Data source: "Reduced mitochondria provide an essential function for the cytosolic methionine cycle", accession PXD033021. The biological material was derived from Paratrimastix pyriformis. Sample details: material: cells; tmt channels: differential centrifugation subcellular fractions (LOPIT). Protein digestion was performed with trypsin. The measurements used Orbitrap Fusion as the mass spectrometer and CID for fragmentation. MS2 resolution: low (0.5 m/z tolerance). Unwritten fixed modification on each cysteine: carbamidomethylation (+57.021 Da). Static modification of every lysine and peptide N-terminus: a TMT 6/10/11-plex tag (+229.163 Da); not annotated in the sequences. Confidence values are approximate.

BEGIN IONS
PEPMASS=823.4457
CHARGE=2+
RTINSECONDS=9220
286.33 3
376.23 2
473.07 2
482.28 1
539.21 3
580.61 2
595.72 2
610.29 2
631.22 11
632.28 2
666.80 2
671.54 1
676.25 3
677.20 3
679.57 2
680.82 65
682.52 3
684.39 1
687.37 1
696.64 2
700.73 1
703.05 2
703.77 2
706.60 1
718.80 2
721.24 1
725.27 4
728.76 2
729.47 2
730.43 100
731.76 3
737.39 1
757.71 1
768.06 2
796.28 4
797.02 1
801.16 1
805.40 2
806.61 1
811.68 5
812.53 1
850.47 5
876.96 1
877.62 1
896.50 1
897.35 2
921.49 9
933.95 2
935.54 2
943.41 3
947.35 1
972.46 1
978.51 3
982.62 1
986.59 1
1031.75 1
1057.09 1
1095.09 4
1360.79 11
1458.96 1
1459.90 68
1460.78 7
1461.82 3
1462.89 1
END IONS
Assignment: LSMAAFAGPDAVVPA, 99%
Modifications: only the fixed ones
Formula: C72[13C]4H121N16[15N]O21S
Monoisotopic mass: 1644.8748 Da
Error: +1.2 ppm
Bonds covered: 6 of 14
Protein's organism: Paratrimastix pyriformis
Order not shown by the fragments: L1-A5, P9-V12, P14-A15
Assigned peaks: 1459.90 [b13] | 1360.79 [b12] | 921.49 [b7] | 1460.78 [b13+i] | 850.47 [b6] | 796.28 [y9] | 725.27 [y8] | 943.41 [y10] | 978.51 [b8] | 286.33 [y3]